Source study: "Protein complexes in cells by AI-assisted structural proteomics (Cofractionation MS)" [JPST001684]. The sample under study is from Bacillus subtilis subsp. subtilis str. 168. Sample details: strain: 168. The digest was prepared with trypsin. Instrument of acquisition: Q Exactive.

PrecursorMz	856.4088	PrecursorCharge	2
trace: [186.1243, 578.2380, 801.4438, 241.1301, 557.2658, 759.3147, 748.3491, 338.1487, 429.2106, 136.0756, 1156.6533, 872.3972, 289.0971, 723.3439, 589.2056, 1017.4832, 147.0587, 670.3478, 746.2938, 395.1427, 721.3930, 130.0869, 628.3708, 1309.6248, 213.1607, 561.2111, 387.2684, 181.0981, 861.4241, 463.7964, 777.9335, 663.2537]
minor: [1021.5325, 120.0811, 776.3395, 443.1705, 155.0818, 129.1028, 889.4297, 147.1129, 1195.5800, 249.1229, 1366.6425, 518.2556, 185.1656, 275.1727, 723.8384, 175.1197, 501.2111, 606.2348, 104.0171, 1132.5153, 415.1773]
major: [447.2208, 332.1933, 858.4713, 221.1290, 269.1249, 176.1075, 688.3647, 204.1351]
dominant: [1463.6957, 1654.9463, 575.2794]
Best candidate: FTPGNC[+71.0371]YGLIGAN[+0.9840]GAGK (prob. 0.90)
Source protein: Uncharacterized ABC transporter ATP-binding protein YkpA (ykpA, O31716) | Protein positions: 24-40 | Observed mass: 1710.803 Da
Fragment annotation:
- F immonium, 120.0811
- y(1)-H2O+, 129.1028
- y(1)-NH3+, 130.0869
- Y immonium, 136.0756
- y(1)+, 147.1129
- PG internal, 155.0818
- y(2)-H2O+, 186.1243
- y(2)+, 204.1351
- a(2)+, 221.1290
- b(2)+, 249.1229
- PGN internal, 269.1249
- y(3)+, 275.1727
- NC[+71.0371] internal, 289.0971
- y(4)+, 332.1933
- PGNC[+71.0371] internal, 443.1705
- y(5)+, 447.2208
- y(6)+, 518.2556
- y(7)+, 575.2794
- PGNC[+71.0371]Y internal, 606.2348
- PGNC[+71.0371]YG internal, 663.2537
- y(8)+, 688.3647
- y(15)-NH3++, 723.8384
- y(9)+, 801.4438
- y(10)+, 858.4713
- y(11)+, 1021.5325
- y(12)+, 1195.5800
- y(13)+, 1309.6248
- y(14)+, 1366.6425
- y(15)+, 1463.6957